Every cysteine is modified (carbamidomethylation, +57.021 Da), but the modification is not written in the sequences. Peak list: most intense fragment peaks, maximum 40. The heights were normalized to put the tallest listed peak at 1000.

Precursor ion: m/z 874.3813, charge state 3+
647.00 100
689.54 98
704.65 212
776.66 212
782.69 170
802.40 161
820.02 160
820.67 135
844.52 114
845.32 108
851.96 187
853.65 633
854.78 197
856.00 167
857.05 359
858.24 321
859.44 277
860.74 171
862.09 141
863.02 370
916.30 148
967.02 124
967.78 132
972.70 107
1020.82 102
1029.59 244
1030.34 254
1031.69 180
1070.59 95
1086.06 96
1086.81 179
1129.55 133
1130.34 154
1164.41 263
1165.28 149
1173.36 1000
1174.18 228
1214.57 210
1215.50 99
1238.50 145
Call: FESSINTHPHAADGSSYMEQGNNK (prob. 0.99)
Elemental formula: C109H161N33O41S
Intensity explained: 37%
Backbone bonds with an ion: 10 of 23
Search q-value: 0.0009
Protein match: Exosome complex component SKI6 (SKI6, P46948)
Protein positions: 25-48
Neutral mass: 2620.122 Da
Order taken from the database: F1-E2, T7-H8, P9-A12, G14-M18, Q20-K24
Fragment matches: 647.00 -> b12 2+ | 853.65 -> y16 2+ | 916.30 -> b8 | 967.02 -> b18 2+ | 972.70 -> y18 2+ | 1029.59 -> y19 2+ | 1031.69 -> b19 2+ | 1086.06 -> y20 2+ | 1129.55 -> y21 2+ | 1173.36 -> y22 2+ | 1214.57 -> y11 | 1215.50 -> y11 isotope

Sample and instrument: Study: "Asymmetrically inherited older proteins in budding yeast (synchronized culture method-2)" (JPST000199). Origin (species): Saccharomyces cerevisiae. The digesting enzyme was trypsin. Acquisition instrument: LTQ Orbitrap. Fragment tolerance: 0.5 m/z.